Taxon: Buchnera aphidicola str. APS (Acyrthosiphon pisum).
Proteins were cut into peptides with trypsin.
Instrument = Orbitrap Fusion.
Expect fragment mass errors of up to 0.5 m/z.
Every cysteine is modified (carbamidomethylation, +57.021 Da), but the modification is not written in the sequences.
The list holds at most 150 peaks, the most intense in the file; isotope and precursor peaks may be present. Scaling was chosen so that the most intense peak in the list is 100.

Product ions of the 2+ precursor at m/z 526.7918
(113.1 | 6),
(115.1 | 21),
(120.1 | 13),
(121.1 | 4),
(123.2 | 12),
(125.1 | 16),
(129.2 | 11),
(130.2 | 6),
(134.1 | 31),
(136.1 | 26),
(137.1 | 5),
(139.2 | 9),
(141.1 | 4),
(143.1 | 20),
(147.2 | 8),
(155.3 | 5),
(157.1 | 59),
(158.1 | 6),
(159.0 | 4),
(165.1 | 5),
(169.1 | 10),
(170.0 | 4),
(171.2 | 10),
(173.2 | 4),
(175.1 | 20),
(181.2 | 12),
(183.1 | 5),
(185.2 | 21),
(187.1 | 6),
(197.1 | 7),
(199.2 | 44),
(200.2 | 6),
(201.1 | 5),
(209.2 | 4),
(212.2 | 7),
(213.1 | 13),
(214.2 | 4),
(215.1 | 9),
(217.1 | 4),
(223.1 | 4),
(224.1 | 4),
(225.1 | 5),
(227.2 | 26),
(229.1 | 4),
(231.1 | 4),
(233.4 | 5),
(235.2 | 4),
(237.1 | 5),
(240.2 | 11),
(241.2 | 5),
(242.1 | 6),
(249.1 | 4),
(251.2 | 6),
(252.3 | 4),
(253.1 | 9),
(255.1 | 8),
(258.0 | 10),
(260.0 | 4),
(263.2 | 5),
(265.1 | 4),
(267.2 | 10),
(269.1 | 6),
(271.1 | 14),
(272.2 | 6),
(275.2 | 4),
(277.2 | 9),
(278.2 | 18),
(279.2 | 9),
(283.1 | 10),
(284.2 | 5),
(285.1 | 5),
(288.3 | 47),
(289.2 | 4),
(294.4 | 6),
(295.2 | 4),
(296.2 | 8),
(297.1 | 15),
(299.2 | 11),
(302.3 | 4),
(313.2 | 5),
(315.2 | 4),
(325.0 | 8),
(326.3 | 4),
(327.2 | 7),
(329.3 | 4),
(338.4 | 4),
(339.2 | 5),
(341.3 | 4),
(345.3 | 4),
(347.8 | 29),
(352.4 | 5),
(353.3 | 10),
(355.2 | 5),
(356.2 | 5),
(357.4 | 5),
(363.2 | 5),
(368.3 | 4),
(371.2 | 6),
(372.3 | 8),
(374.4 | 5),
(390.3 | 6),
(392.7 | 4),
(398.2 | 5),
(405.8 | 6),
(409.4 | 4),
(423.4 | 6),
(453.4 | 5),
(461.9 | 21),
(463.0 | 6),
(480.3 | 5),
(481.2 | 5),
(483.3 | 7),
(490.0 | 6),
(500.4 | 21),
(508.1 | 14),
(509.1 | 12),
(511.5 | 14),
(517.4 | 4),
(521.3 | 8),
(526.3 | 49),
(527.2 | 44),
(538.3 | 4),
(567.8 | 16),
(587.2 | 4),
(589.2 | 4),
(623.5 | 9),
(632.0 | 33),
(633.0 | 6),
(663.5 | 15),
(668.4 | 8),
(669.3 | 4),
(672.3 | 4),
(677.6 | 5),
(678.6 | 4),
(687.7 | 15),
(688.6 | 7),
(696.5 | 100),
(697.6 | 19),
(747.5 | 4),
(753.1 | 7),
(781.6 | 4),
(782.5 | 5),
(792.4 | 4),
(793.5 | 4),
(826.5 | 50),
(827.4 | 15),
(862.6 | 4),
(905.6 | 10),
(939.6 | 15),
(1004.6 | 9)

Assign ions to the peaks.
136.1 immonium Y | 157.1 y1-H2O | 175.1 y1 | 199.2 a2 | 227.2 b2 | 288.3 y2 | 372.3 b3-H2O | 390.3 b3 | 483.3 y4-NH3 | 500.4 y4 | 663.5 y5 | 747.5 b6-H2O | 826.5 y6 | 827.4 y6 M+1 | 939.6 y7

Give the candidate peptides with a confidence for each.
ILYYPDIR, 99%

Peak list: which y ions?
y1, y2, y4, y5, y6 and y7.

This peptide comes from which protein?
Peptide deformylase (def, P57563), residues 6 to 13.

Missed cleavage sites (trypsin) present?
None present.